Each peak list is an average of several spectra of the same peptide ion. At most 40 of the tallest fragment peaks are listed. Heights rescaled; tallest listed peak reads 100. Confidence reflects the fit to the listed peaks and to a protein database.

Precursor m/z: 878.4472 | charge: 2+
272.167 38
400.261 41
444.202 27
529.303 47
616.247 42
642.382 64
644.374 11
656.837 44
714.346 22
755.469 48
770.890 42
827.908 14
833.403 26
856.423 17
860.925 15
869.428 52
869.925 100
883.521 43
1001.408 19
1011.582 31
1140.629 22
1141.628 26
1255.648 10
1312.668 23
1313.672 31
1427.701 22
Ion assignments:
| m/z | ion |
|---|---|
| 272.167 | y2+ +PR |
| 400.261 | y3+ +K |
| 529.303 | y4+ +E |
| 642.382 | y5+ +L |
| 755.469 | y6+ +L |
| 883.521 | y7+ +Q |
| 1011.582 | y8+ +Q |
| 1140.629 | y9+ +E |
| 1255.648 | y10+ +D |
| 1312.668 | y11+ +G |
| 656.837 | y11++ |
| 1427.701 | y12+ +D |
| 714.346 | y12++ |
| 770.890 | y13++ +L |
| 827.908 | y14++ +N |
| 444.202 | b4+ |
| 616.247 | b6+ +GD |
| 1001.408 | b9+ +EQQ |
| 869.428 | precursor-H2O++ |
| 869.925 | precursor-NH3++ |
| 1141.628 | y9+ 13C |
| 1313.672 | y11+ 13C |
Best candidate: TNLDGDEQQLLEKPR (99%)
Modifications: none
Formula: C73H122N22O28
Theoretical neutral mass: 1754.8799 Da
Backbone bonds with an ion: 13 of 14
Order taken from the database: P14-R15

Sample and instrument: Sample organism: Zea mays. Ion dissociation was performed by CID.